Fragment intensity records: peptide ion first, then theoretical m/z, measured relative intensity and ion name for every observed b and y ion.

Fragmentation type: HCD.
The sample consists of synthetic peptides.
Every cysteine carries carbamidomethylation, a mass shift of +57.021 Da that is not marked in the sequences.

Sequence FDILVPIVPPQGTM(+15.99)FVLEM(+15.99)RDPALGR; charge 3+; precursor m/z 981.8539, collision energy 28
175.119[12] = y1
263.103[42] = b2
376.187[314] = b3
489.271[261] = b4
513.314[175] = y5
588.339[179] = b5
685.392[9] = b6
798.476[54] = b7
897.544[16] = b8
931.478[8] = y8
975.482[18] = y17++
1024.009[220] = y18++
1073.543[45] = y19++
1130.085[11] = y20++
1178.611[999] = y21++
1228.145[55] = y22++
1284.688[16] = y23++

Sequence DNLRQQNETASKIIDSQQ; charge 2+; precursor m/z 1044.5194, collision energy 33
147.076[238] = y1
230.077[147] = b2
275.135[130] = y2
343.161[52] = b3
362.167[135] = y3
477.194[89] = y4
499.262[283] = b4
550.260[99] = b9++
585.779[34] = b10++
590.278[173] = y5
627.321[116] = b5
629.295[61] = b11++
693.342[128] = b12++
703.362[69] = y6
749.884[999] = b13++
755.379[245] = b6
806.426[406] = b14++
831.457[85] = y7
863.940[522] = b15++
869.422[208] = b7
907.456[68] = b16++
918.489[117] = y8
971.485[184] = b17++
987.006[86] = y17++
989.526[42] = y9
998.465[428] = b8
1090.574[48] = y10
1099.513[342] = b9
1170.550[686] = b10
1257.582[583] = b11
1385.677[302] = b12
1498.761[75] = b13

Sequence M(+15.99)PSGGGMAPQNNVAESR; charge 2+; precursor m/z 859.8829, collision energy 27
175.119[37] = y1
245.095[116] = b2
262.151[147] = y2
332.127[32] = b3
391.194[87] = y3
446.170[35] = b5
462.231[186] = y4
503.192[29] = b6
507.752[101] = y9++
543.270[28] = y10++
561.299[48] = y5
634.232[119] = b7
675.342[55] = y6
705.269[303] = b8
737.839[51] = y15++
786.365[85] = y16++
789.385[71] = y7
930.381[27] = b10
1014.496[999] = y9
1085.533[257] = y10
1158.467[23] = b12
1216.574[37] = y11
1257.535[40] = b13
1273.595[58] = y12
1330.617[63] = y13
1387.638[111] = y14
1457.615[22] = b15
1474.670[85] = y15

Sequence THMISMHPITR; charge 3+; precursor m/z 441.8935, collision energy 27
175.119[55] = y1
239.114[390] = b2
243.655[338] = y4++
276.167[71] = y2
312.185[98] = y5++
370.154[123] = b3
377.705[20] = y6++
389.251[99] = y3
419.689[59] = b7++
421.221[132] = y7++
468.215[5] = b8++
477.763[183] = y8++
483.238[43] = b4
486.303[999] = y4
543.283[305] = y9++
570.270[71] = b5
611.813[11] = y10++
623.362[117] = y5
701.311[91] = b6
754.403[29] = y6
838.370[24] = b7
841.435[177] = y7
954.519[30] = y8

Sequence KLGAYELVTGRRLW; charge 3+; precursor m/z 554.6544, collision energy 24
205.097[20] = y1
242.186[108] = b2
299.208[7] = b3
318.181[6] = y2
370.245[11] = b4
500.806[81] = y8++
533.308[8] = b5
565.327[20] = y9++
594.840[4] = b11++
646.859[69] = y10++
662.351[22] = b6
672.891[10] = b12++
682.378[45] = y11++
710.888[999] = y12++
729.433[29] = b13++
767.430[947] = y13++
775.435[10] = b7

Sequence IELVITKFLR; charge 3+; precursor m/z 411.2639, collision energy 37
175.119[272] = y1
243.134[609] = b2
282.187[27] = y4++
288.203[80] = y2
332.711[84] = y5++
356.218[41] = b3
389.253[84] = y6++
435.271[324] = y3
438.787[43] = y7++
455.286[11] = b4
495.329[13] = y8++
563.366[349] = y4
664.414[999] = y5
777.498[813] = y6
876.567[303] = y7
989.651[11] = y8

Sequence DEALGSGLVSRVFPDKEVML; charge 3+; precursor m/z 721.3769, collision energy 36
132.102[45] = y1
245.077[999] = b2
263.142[77] = y2
316.114[625] = b3
362.211[7] = y3
416.218[6] = y7++
429.198[28] = b4
486.219[8] = b5
491.253[3] = y4
543.283[6] = b11++
573.251[3] = b6
619.348[15] = y5
660.853[8] = y11++
710.387[17] = y12++
766.929[4] = y13++
795.440[21] = y14++
831.428[46] = y7
838.956[19] = y15++
867.466[108] = y16++
900.960[5] = b17++
924.008[35] = y17++
959.527[26] = y18++
978.496[9] = y8
1085.559[5] = b11
1184.627[3] = b12
1233.666[3] = y10

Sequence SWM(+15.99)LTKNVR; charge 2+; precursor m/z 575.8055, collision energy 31
175.119[156] = y1
274.119[544] = b2
274.187[65] = y2
309.190[11] = y5++
365.732[44] = y6++
388.230[159] = y3
421.154[235] = b3
439.250[762] = y7++
516.325[295] = y4
532.289[224] = y8++
534.238[16] = b4
617.373[824] = y5
635.286[32] = b5
730.457[999] = y6
877.492[643] = y7
976.492[13] = b8